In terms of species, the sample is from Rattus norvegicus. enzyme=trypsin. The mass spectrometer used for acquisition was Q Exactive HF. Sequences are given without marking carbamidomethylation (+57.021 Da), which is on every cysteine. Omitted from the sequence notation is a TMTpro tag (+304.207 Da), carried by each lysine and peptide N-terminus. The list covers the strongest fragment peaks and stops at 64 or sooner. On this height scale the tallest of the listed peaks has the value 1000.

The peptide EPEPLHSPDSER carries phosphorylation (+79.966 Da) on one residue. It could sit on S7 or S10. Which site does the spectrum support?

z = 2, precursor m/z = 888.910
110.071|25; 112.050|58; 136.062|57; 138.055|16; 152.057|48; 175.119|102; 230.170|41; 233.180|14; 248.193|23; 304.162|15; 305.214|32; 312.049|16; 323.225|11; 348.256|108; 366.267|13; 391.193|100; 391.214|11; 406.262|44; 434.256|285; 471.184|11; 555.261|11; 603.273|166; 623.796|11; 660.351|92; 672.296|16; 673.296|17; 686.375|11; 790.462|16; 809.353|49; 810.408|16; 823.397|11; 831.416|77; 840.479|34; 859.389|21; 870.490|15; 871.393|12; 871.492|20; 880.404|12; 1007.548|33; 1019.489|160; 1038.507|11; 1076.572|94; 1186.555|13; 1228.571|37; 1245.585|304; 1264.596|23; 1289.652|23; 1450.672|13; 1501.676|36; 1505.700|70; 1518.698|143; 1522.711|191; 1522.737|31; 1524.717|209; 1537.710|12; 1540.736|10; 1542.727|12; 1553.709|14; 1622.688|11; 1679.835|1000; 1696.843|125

Site = S7; peptide = EPEPLHS(ph)PDSER. Ion evidence (y_3 at 391.193 and y_5 at 603.273) fits S7, not S10.

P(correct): 99%
Identified fragments: 110.07 is imm H | 175.12 is y_1 | 304.16 is y_2 | 305.21 is tag ion | 391.19 is y_3 | 406.26 is a_1 | 434.26 is b_1 | 603.27 is y_5 | 660.35 is b_3 | 809.35 is y_7-H3PO4 | 870.49 is b_5 | 880.40 is parent-NH3++ | 1007.55 is b_6 | 1019.49 is y_9-H3PO4 | 1076.57 is b_7-H3PO4 | 1245.59 is y_11-H3PO4